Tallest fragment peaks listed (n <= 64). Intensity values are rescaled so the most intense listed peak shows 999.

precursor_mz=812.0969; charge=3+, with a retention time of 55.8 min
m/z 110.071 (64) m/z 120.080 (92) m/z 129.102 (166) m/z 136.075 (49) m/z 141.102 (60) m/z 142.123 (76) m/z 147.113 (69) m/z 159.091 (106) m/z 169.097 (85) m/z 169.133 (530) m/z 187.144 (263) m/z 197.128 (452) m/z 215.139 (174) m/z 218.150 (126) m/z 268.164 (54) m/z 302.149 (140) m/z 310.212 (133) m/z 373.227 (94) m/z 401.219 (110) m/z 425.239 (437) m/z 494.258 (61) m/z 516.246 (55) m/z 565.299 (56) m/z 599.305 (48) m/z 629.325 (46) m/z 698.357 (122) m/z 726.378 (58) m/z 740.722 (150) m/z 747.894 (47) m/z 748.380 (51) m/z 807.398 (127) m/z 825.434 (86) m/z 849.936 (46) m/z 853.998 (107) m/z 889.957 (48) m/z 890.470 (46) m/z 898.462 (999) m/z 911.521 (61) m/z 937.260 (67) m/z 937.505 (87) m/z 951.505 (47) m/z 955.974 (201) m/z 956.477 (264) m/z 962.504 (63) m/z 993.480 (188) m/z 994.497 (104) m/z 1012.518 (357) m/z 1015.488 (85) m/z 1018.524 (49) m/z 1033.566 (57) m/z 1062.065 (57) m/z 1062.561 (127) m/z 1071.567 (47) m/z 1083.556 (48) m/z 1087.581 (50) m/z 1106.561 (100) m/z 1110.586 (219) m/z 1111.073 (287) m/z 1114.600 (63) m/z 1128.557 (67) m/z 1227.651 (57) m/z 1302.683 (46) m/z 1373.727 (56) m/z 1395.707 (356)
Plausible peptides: no confident match
Observed mass: 2433.269 Da

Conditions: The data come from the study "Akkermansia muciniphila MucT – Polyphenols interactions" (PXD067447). The material is from Akkermansia muciniphila ATCC BAA-835. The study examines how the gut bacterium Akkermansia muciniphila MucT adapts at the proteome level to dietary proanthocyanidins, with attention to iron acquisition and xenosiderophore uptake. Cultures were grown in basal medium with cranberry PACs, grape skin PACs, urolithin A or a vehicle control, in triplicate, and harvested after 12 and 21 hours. Conditions of this sample: strain: MucT (ATCC BAA-835); material: cells; medium: basal medium; treatment: vehicle control; time: 21 h. The proteins were cleaved with trypsin. Instrument used: Orbitrap Exploris 480. Fragmentation used: HCD.